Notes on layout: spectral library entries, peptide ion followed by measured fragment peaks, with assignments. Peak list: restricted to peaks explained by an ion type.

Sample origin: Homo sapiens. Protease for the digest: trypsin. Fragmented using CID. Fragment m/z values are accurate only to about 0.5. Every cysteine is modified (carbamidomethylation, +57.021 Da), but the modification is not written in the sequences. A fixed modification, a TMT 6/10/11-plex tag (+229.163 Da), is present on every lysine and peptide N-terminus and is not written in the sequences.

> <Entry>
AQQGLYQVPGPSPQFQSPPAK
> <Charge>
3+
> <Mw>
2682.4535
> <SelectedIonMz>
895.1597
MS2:
321.35; 0.03 = y4 2+
559.46; 0.09 = b8 2+
596.39; 0.07 = b4-H2O
641.45; 0.16 = y4
642.42; 0.05 = y4 M+1
707.03; 0.03 = y11 2+
727.47; 0.06 = b5
728.50; 0.11 = y5
729.53; 0.03 = y5 M+1
784.18; 1.00 = y13 2+
833.70; 0.09 = y14 2+
856.57; 0.02 = y6
862.51; 0.04 = a6
1018.61; 0.05 = b7
1022.25; 0.20 = b17 2+
1117.68; 0.59 = b8
1118.66; 0.41 = b8 M+1
1228.82; 0.04 = y9
1455.83; 0.03 = b12
1456.96; 0.03 = b12 M+1
1566.99; 0.04 = y13
1567.96; 0.05 = y13 M+1
END
Confidence in the match: 0.99

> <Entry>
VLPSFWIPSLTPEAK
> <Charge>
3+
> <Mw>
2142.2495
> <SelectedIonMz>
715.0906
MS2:
337.27; 0.11 = y4 2+
376.40; 0.04 = y1
480.49; 0.17 = b6 2+
527.39; 0.23 = y8-H2O 2+
536.55; 0.92 = y8 2+
585.35; 0.04 = b8 2+
673.42; 0.78 = y4
674.43; 0.25 = y4 M+1
676.56; 0.60 = b10-H2O 2+
685.49; 0.18 = b10 2+
709.16; 0.09 = p-H2O 3+
736.19; 0.61 = b11 2+
773.52; 0.10 = b5
774.51; 0.47 = y5
775.49; 0.11 = y5 M+1
887.51; 0.03 = y6
959.58; 0.14 = b6
960.52; 0.09 = b6 M+1
1053.68; 0.11 = y8-H2O
1071.62; 0.40 = y8
1072.65; 1.00 = b7
1073.66; 0.49 = b7 M+1
END
Confidence in the match: 0.99

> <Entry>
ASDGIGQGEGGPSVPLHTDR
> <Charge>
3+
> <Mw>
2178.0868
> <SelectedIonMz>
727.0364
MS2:
369.76; 0.11 = y6 2+
503.32; 0.20 = b3
510.32; 0.11 = y4-H2O
528.40; 0.19 = y4
568.45; 0.16 = y11 2+
661.35; 0.23 = y13 2+
673.41; 0.44 = b5
674.50; 0.24 = b5 M+1
738.45; 1.00 = y6
739.40; 0.26 = y6 M+1
837.54; 0.14 = y7
858.44; 0.34 = b7
859.45; 0.14 = b7 M+1
1021.56; 0.29 = y9
1022.61; 0.17 = y9 M+1
1044.60; 0.27 = b9
1045.60; 0.14 = b9 M+1
1101.61; 0.12 = b10
1135.72; 0.16 = y11
1158.61; 0.33 = b11
1159.62; 0.15 = b11 M+1
1441.80; 0.14 = b14
END
Confidence in the match: 0.99

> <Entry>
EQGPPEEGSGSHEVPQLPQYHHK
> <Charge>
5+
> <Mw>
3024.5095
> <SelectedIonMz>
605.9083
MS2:
487.37; 0.03 = b2
520.03; 0.12 = y6 2+
526.29; 0.04 = b3-H2O
544.37; 0.20 = b3
545.33; 0.05 = b3 M+1
641.32; 0.04 = b4
677.77; 0.29 = y16 3+
689.12; 0.14 = y9 2+
720.68; 0.27 = y17 3+
776.04; 0.08 = b13 2+
796.19; 1.00 = y19 3+
825.58; 0.21 = b14 2+
END
Confidence in the match: 0.98